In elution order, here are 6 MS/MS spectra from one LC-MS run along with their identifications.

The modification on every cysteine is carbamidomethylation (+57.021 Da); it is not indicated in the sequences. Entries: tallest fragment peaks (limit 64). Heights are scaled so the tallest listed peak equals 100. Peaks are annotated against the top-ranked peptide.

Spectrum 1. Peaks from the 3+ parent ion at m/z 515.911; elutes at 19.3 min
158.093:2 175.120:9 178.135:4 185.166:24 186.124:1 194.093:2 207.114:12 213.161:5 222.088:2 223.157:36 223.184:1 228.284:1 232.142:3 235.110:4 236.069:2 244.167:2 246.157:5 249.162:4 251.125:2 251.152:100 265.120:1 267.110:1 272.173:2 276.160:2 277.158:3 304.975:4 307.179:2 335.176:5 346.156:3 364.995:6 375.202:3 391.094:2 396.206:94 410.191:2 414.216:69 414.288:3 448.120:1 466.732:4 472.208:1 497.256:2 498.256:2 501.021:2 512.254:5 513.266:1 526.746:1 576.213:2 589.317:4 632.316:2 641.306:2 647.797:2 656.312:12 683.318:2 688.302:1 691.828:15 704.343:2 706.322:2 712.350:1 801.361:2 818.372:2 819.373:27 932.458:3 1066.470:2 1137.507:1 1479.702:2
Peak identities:
mz,ion
158.09,y1-17
175.12,y1
207.11,a2
235.11,b2
246.16,y2
375.20,y3
641.31,y5
647.80,y11-17^2+
656.31,y11^2+
683.32,y12-17^2+
688.30,b6-18
691.83,y12^2+
706.32,b6
712.35,y6
Leading candidate: YAAERDQAEHEAR
Match confidence: probable
Other possibilities: n/a
Modified residues: none | Intensity explained: 13% | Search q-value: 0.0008 | Order not fixed by the main ion series: A3-D6, E9-H10

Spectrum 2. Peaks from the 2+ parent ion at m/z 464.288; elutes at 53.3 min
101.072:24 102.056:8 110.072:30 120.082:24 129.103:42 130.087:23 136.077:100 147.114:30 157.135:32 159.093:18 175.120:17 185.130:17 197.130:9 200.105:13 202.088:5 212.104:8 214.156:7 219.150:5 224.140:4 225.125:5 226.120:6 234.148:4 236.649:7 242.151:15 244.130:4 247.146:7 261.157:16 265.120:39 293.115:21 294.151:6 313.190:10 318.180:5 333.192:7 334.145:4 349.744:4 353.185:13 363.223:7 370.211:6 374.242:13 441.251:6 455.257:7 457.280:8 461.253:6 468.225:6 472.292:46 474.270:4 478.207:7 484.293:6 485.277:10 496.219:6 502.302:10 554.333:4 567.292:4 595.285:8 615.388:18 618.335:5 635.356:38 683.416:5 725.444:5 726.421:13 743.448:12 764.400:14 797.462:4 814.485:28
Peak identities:
mz,ion
101.07,immonium Q
129.10,y1-18
130.09,y1-17
147.11,y1
157.14,a2
185.13,b2
244.13,y2-17
261.16,y2
313.19,b3
370.21,internal-QLQ
374.24,y3
441.25,internal-AQLQ
484.29,y4-18
485.28,y4-17
502.30,y4
554.33,b5
615.39,y5
726.42,y6-17
743.45,y6
797.46,y7-17
814.49,y7
Leading candidate: IAQLQLNK
Match confidence: secure
Other possibilities: n/a
Modified residues: none | Intensity explained: 37% | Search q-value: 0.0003 | Order not fixed by the main ion series: none

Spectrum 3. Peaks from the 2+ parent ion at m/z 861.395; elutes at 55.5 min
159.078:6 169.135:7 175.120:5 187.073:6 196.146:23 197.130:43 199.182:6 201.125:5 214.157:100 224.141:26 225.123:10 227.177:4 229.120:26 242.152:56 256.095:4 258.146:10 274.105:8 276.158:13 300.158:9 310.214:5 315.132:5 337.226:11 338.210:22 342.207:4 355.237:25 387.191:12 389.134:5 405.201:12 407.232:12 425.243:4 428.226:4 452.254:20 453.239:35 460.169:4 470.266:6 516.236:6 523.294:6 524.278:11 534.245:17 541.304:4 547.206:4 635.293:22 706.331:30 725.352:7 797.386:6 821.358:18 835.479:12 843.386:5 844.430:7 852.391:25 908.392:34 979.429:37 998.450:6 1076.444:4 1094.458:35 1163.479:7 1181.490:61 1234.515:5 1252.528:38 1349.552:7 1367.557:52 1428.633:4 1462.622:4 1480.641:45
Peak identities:
mz,ion
159.08,internal-AS
187.07,internal-DA
199.18,internal-LL-28
201.13,internal-LD-28
214.16,a2
224.14,b2-18
225.12,b2-17
227.18,internal-LL
229.12,internal-LD
242.15,b2
256.10,internal-DAS-18
258.15,y2-18
274.11,internal-DAS
276.16,y2
300.16,internal-LDA
337.23,b3-18
338.21,b3-17
342.21,internal-LLD
355.24,b3
387.19,y3-18
389.13,internal-DASD
405.20,y3
452.25,b4-18
453.24,b4-17
470.27,b4
516.24,y4-18
523.29,b5-18
524.28,b5-17
534.25,y4
541.30,b5
635.29,y5
706.33,y6
725.35,b7-18
821.36,y7
852.39,p-18^2+
908.39,y8
979.43,y9
998.45,b10-18
1076.44,y10-18
1094.46,y10
1163.48,y11-18
1181.49,y11
1234.52,y12-18
1252.53,y12
1349.55,y13-18
1367.56,y13
1428.63,b14-18
1462.62,y14-18
1480.64,y14
Leading candidate: QLLDASDASDATEEEK
Match confidence: secure
Other possibilities: n/a
Modified residues: none | Intensity explained: 86% | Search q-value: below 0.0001 | Order not fixed by the main ion series: Q1-L2, E15-K16

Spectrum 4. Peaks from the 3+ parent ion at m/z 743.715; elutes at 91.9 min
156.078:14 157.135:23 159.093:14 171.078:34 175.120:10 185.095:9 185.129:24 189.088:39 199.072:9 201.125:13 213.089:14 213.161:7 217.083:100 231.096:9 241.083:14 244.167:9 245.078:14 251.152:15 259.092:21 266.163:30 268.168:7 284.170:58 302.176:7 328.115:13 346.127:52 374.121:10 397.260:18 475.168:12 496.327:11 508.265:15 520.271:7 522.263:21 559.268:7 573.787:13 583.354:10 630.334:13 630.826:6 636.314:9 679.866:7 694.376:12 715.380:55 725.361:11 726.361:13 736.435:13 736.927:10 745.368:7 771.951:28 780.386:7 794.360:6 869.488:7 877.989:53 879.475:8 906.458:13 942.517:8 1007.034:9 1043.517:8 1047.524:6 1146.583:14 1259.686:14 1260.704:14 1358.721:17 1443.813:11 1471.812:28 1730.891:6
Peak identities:
mz,ion
189.09,a2
199.07,b2-18
217.08,b2
266.16,y2-18
284.17,y2
328.12,b3-18
346.13,b3
374.12,internal-DEE
397.26,y3
475.17,b4
496.33,y4
736.44,y12^2+
771.95,y13^2+
869.49,y15-17^2+
877.99,y15^2+
942.52,y16^2+
1007.03,y17^2+
Leading candidate: TDEEPDAPFRYEAVIVIHK
Match confidence: probable
Other possibilities: n/a
Modified residues: none | Intensity explained: 43% | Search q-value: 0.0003 | Order not fixed by the main ion series: T1-D2, P5-D6, P8-I15, H18-K19

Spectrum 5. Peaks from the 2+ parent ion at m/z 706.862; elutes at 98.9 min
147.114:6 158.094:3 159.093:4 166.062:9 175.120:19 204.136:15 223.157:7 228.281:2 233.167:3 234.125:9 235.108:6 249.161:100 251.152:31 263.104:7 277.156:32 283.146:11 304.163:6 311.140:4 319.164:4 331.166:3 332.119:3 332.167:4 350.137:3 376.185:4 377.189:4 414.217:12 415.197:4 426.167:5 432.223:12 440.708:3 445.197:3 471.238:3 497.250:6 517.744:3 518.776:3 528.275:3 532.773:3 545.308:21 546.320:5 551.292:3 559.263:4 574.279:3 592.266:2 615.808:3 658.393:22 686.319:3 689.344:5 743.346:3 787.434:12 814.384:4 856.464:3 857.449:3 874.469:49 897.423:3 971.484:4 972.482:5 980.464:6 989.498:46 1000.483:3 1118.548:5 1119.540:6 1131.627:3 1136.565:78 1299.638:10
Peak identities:
mz,ion
158.09,y1-17
175.12,y1
235.11,internal-FD-28
249.16,a2
263.10,internal-FD
277.16,b2
283.15,internal-YF-28
304.16,y2
311.14,internal-YF
350.14,internal-FDS
415.20,y3-17
426.17,internal-YFD
432.22,y3
445.20,internal-DSEL
545.31,y4
658.39,y5
787.43,y6
856.46,y7-18
857.45,y7-17
874.47,y7
971.48,y8-18
989.50,y8
1118.55,y9-18
1119.54,y9-17
1136.57,y9
1299.64,y10
Leading candidate: LYFDSELLQER
Match confidence: secure
Other possibilities: n/a
Modified residues: none | Intensity explained: 70% | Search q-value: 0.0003 | Order not fixed by the main ion series: none

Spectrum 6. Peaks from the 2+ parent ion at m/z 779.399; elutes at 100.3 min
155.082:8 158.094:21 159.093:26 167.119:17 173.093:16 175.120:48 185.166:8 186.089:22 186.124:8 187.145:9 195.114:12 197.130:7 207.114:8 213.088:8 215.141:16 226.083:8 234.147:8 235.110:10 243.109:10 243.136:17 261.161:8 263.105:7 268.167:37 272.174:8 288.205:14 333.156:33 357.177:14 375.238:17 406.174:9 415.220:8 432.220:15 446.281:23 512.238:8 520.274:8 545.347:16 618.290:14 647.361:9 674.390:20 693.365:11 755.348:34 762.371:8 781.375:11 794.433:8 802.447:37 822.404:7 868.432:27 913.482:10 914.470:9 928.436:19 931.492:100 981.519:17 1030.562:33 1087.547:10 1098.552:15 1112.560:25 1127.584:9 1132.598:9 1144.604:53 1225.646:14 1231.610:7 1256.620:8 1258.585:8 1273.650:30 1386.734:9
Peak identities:
mz,ion
158.09,a2
175.12,y1
186.09,b2
333.16,b3
432.22,y3
618.29,y5
755.35,y6
868.43,y7
981.52,y8
1112.56,y9
1225.65,y10
Leading candidate: NAFLMLLHADQER
Match confidence: secure
Other possibilities: n/a
Modified residues: none | Intensity explained: 25% | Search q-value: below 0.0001 | Order not fixed by the main ion series: N1-A2, A9-D10, Q11-E12

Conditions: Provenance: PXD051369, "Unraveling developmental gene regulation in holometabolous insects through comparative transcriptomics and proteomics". The biological material was derived from Bombyx mori. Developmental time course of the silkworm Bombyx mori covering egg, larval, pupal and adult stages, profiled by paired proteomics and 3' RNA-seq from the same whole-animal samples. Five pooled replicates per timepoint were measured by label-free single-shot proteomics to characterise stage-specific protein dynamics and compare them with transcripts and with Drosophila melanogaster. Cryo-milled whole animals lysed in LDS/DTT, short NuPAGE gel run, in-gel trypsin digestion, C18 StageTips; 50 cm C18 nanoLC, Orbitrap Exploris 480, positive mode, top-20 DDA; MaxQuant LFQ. Sample conditions: material: whole animal; time: egg, freshly laid (white); stage: egg. For digestion, trypsin was used. Note that the data were acquired on Orbitrap Exploris 480 with HCD fragmentation.